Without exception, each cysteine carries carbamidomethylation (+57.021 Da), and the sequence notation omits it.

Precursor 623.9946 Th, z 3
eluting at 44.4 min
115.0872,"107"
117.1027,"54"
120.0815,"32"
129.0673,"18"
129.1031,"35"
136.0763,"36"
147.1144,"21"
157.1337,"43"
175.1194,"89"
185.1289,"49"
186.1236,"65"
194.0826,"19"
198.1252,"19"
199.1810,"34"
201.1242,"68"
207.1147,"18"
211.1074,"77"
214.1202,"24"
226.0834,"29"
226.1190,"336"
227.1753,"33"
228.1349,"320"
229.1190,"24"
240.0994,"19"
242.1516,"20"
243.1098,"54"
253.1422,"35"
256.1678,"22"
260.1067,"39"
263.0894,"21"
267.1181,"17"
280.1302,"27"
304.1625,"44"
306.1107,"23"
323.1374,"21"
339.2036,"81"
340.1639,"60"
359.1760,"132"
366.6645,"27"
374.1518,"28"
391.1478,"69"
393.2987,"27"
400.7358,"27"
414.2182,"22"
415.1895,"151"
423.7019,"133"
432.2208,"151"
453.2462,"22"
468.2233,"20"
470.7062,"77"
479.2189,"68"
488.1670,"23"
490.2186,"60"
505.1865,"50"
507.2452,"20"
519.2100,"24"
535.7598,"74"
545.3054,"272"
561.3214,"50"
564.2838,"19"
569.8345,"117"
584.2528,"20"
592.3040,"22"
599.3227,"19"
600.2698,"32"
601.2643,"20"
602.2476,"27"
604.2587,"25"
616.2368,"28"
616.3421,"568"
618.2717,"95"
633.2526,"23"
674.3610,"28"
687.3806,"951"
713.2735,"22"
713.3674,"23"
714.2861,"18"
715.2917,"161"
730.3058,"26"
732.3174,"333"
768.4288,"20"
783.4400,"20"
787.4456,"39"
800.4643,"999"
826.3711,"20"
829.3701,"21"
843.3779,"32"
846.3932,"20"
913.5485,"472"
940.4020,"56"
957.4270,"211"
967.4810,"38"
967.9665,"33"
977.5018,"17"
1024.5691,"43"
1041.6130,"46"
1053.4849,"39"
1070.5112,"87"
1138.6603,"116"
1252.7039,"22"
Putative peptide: VQMMQNPQILAALQER
Estimated confidence: near certain, 99%
Formula: C79H136N24O24S2 | Mass error: +1.0 ppm | Share of listed intensity explained: 77% | Protein: Nucleosome assembly protein 1-like 1 (NAP1L1, P55209) | Position in protein: 40-55 | Protein's organism: Homo sapiens | Order not shown by the fragments: V1-Q2
Annotated peaks:
- 175.1194: y1
- 304.1625: y2
- 432.2208: y3
- 545.3054: y4
- 616.3421: y5
- 687.3806: y6
- 800.4643: y7
- 400.7358: y7(2+)
- 913.5485: y8
- 1041.6130: y9
- 1138.6603: y10
- 569.8345: y10(2+)
- 1252.7039: y11
- 228.1349: b2
- 359.1760: b3
- 490.2186: b4
- 618.2717: b5
- 732.3174: b6
- 829.3701: b7
- 957.4270: b8
- 1070.5112: b9
- 783.4400: y7-NH3
- 561.3214: y10-NH3(2+)
- 211.1074: b2-NH3
- 600.2698: b5-H2O
- 715.2917: b6-NH3
- 940.4020: b8-NH3
- 1053.4849: b9-NH3
- 157.1337: int. LA-CO
- 185.1289: int. LA
- 198.1252: int. PQ-CO
- 199.1810: int. IL-CO
- 226.1190: int. PQ
- 227.1753: int. IL
- 242.1516: int. QI
- 243.1098: int. QN
- 256.1678: int. LAA
- 260.1067: int. QM
- 263.0894: int. MM
- 339.2036: int. PQI
- 340.1639: int. QNP
- 374.1518: int. MQN
- 391.1478: int. QMM
- 453.2462: int. NPQI
- 468.2233: int. QNPQ
- 519.2100: int. QMMQ

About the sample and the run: The biological material was derived from Homo sapiens. The fragmentation method was HCD.